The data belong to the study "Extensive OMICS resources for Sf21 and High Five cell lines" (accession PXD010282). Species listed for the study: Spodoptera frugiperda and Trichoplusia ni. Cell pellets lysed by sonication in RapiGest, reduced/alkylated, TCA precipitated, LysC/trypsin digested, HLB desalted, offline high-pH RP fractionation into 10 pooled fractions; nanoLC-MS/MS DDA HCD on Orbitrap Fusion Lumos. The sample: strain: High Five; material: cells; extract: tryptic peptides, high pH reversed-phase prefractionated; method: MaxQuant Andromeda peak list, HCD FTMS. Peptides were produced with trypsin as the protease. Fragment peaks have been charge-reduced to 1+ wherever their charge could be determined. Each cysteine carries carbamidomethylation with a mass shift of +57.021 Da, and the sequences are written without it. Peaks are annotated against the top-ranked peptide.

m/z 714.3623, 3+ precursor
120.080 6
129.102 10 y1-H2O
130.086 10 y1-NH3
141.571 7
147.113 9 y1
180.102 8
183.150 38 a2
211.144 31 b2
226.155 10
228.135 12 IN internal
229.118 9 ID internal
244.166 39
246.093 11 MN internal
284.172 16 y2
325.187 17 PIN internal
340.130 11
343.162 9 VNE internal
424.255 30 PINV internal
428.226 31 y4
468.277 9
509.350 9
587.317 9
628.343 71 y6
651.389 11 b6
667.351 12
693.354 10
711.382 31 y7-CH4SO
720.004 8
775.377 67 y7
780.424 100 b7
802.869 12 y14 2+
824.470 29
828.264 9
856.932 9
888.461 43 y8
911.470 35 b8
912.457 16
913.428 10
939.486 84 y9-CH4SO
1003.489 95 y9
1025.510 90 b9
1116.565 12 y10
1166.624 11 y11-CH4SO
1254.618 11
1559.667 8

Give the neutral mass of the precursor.
Neutral mass: 2140.065 Da; formula: (m/z − 1.00728) × 3.

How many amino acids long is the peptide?
A total of 19 residues.

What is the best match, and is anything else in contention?
IPINVNEMNIDLM(+15.99)SISGHK [firm, 99%]

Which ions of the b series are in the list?
b2, b6, b7, b8 and b9.

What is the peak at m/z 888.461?
The m/z 888.461 peak is y8, meaning the last 8 residues (LMSISGHK), charge 1+.